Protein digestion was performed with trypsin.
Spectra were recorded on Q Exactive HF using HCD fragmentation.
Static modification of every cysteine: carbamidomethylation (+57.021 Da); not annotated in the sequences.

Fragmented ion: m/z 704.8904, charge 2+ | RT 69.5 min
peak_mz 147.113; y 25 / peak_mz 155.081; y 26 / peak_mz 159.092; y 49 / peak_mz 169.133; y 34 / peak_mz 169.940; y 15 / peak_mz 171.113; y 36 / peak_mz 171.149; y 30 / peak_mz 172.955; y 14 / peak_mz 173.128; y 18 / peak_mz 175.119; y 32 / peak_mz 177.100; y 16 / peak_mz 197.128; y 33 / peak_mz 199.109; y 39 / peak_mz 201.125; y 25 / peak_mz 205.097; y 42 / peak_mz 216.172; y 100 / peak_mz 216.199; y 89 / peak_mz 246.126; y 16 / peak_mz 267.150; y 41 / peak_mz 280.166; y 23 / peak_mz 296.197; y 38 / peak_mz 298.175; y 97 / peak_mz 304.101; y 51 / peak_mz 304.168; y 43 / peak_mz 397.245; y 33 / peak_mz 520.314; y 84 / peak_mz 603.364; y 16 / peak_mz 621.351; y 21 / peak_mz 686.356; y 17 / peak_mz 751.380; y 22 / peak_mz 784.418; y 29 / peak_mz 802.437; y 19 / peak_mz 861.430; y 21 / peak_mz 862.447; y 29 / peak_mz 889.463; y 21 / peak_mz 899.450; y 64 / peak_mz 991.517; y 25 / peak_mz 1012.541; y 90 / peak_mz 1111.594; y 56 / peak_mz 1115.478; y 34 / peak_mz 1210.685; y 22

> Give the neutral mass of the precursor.
The value is 1407.766 Da, the product of (m/z − 1.00728) and 2.

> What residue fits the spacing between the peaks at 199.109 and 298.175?
Delta = 99.066; match: valine (V) (residue mass 99.068).

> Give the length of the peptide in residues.
Residues: 12.

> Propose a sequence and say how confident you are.
TPVVIDYTPYLK
Reliability: 0.99

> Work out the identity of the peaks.
147.113 -> y1 | 520.314 -> y4 | 621.351 -> y5 | 784.418 -> y6 | 899.450 -> y7 | 1012.541 -> y8 | 1111.594 -> y9 | 1210.685 -> y10 | 199.109 -> b2 | 298.175 -> b3 | 397.245 -> b4 | 889.463 -> b8 | 280.166 -> b3-18 | 171.113 -> a2 | 169.133 -> internal-PV-28 | 197.128 -> internal-PV | 296.197 -> internal-PVV